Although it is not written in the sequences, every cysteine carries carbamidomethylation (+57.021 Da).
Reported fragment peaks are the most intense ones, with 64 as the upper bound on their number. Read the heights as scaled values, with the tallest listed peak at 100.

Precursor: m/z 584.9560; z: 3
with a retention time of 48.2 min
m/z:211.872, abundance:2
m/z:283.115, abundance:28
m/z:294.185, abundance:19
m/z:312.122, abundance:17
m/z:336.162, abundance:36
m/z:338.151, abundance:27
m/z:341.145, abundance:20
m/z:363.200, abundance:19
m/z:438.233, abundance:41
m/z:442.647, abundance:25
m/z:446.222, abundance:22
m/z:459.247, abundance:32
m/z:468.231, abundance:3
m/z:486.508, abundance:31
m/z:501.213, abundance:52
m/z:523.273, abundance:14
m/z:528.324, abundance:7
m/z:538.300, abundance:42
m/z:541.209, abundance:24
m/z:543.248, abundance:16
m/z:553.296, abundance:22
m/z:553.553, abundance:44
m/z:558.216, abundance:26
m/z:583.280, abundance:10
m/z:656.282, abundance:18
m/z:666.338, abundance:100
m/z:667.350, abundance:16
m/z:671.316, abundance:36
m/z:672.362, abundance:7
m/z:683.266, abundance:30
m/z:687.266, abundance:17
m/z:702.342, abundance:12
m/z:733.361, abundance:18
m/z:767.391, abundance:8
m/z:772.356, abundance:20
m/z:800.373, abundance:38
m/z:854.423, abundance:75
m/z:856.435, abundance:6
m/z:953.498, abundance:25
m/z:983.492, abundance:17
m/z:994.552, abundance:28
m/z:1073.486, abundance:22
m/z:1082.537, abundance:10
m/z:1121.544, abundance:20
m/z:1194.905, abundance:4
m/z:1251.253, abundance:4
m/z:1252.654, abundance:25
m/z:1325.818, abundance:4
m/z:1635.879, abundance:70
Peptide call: AEGGWLGEVSTEVSGFK
Match confidence: 99%
Modified residues: none | Calculated monoisotopic mass: 1751.8366 Da | Error: +5.4 ppm | Bond coverage: 8 of 16
Matched peaks: 294.185 -> y2, 438.233 -> y4, 501.213 -> b5, 666.338 -> y6, 671.316 -> b7, 767.391 -> y7, 800.373 -> b8, 854.423 -> y8, 953.498 -> y9, 1082.537 -> y10, 1121.544 -> y11-H2O, 1252.654 -> y12

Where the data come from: Sample organism: Flavobacterium johnsoniae. Proteins were cut into peptides with trypsin. The mass spectrometer was timsTOF Pro.